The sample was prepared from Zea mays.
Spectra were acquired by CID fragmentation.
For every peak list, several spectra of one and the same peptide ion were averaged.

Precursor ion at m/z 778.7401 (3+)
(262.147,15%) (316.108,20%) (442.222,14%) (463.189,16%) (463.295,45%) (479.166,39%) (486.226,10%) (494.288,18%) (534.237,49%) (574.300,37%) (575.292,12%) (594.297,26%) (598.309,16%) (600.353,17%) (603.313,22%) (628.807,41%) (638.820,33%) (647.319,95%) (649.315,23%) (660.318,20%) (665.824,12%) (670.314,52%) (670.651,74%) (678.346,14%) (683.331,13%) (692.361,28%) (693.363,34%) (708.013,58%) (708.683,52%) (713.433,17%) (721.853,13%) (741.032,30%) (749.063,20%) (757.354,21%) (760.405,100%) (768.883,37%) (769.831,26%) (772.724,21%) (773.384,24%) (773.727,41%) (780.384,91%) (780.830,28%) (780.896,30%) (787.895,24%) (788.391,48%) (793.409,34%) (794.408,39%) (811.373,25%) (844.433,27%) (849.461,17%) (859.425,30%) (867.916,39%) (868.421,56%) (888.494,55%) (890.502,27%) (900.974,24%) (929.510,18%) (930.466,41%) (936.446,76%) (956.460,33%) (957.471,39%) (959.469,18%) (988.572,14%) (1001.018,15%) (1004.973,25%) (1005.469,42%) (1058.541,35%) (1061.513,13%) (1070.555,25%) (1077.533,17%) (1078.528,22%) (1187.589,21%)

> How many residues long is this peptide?
Residue count: 19.

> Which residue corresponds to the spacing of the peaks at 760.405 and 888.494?
Here the gap is 128.089, a match for lysine (K) with its residue mass of 128.095.

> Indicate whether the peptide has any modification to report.
Yes. To be listed: carbamidomethylation on C11 and carbamidomethylation on C18.

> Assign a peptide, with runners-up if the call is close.
LVLHHLTDEEC[+57.0215]VKLLAQC[+57.0215]R
Match probability: 0.99

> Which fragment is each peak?
760.405 is y6, 647.319 is y5, 936.446 is y15++, 670.651 is y16+++ isotope, 708.013 is y17+++, 868.421 is y14++ isotope, 888.494 is y7, 670.314 is y16+++, 534.237 is y4, 463.295 is b4, 1005.469 is y16++ isotope, 867.916 is y14++, 574.300 is y9++, 1058.541 is b9, 638.820 is y10++, 741.032 is y18+++, 844.433 is b14++, 594.297 is b10++, 1004.973 is y16++, 811.373 is y13++, 787.895 is b13++, 900.974 is b15++, 772.724 is p-H2O+++, 1187.589 is b10, 494.288 is y8++, 929.510 is b8, 713.433 is b6, 600.353 is b5, 1061.513 is y17++